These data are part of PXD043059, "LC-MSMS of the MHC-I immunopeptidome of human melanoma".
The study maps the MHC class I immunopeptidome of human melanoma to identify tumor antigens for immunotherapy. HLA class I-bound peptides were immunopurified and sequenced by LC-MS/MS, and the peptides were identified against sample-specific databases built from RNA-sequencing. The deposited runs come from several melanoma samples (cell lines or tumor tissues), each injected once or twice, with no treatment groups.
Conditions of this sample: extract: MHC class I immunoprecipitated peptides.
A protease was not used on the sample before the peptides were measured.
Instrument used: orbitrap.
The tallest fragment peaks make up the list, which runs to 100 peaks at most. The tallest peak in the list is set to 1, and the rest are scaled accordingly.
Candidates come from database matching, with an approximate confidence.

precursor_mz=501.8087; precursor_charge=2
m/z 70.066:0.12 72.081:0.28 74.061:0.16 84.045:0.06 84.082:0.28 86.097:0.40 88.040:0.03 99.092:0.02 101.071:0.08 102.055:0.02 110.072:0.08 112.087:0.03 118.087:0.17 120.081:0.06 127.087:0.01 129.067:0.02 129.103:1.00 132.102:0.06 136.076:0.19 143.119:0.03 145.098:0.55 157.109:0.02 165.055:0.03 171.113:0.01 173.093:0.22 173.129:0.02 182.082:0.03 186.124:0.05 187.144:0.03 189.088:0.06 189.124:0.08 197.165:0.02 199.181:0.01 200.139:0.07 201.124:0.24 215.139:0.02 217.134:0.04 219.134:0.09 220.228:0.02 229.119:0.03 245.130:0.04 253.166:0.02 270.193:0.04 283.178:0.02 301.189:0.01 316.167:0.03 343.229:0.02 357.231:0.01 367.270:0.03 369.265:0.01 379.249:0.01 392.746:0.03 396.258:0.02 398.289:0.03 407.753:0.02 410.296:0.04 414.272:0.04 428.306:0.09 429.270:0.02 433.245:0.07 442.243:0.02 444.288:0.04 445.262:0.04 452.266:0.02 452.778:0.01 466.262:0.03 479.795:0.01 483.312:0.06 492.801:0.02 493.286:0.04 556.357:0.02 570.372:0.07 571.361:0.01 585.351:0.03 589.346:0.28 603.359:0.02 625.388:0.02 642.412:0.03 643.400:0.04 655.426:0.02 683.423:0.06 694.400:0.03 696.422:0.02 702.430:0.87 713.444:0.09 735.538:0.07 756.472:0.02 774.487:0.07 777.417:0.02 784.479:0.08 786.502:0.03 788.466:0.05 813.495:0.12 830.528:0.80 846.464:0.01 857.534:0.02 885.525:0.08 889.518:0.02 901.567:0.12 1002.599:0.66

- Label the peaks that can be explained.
  immonium P 70.066
immonium V 72.081
a1 74.061
immonium K-NH3 84.082
immonium L/I 86.097
immonium R-NH3 112.087
y1 118.087
immonium F 120.081
a2 145.098
y2-H2O 171.113
b2 173.093
y2 189.124
int(AK) 200.139
int(PF-CO) 217.134
int(PF) 245.130
int(IR) 270.193
b3-H2O 283.178
b3 301.189
int(PFA) 316.167
b4-H2O 396.258
int(KIR) 398.289
b7++ 407.753
b4 414.272
y4 433.245
prec-H2O++ 492.801
b5 570.372
y5 589.346
y6 702.430
y7-NH3 813.495
y7 830.528
a8 857.534
b8 885.525
y8 901.567

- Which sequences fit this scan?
  1) TAKIRPFAV (0.99)

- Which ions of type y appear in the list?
  y1, y2, y4, y5, y6, y7 and y8.

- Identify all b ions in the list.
  b2, b3, b4, b5, b7 and b8.